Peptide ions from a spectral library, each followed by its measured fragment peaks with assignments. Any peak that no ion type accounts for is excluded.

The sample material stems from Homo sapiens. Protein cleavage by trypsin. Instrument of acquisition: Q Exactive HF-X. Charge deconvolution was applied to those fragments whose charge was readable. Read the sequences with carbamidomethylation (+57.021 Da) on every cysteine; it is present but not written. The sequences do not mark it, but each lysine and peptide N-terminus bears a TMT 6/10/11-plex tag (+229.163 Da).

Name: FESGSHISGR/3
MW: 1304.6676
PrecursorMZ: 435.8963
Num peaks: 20
110.071 100 H immonium
112.087 5 R-17 immonium
120.081 6 F immonium
158.092 12 y1-17
175.119 27 y1
215.114 6 y2-17
230.170 22 whole tag
232.140 4 y2
302.146 7 y3-17
377.238 9 b1
432.256 42 y4
506.281 12 b2
569.315 16 y5
593.313 8 b3
650.334 18 b4
709.372 19 a5
719.355 10 b5-18
737.367 25 b5
800.401 5 y8
1305.676 4 prec
Chance of being right: 99%

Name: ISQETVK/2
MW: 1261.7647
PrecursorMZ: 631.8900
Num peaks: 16
230.170 46 whole tag
315.259 10 a1
343.254 12 b1
376.275 13 y1
430.286 3 b2
475.344 4 y2
558.346 2 b3
576.392 6 y3
622.885 3 prec-18^2
623.378 3 prec-17^2
687.386 5 b4
705.434 3 y4
788.436 3 b5
887.505 3 b6
920.525 12 y6
1262.774 100 prec
Chance of being right: 99%

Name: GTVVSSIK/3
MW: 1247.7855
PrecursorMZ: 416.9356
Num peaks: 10
230.170 70 whole tag
360.244 9 a2
376.275 100 y1
388.239 42 b2
459.312 23 a3
487.307 73 b3
489.359 26 y2
576.392 11 y3
586.375 14 b4
663.423 15 y4
Chance of being right: 99%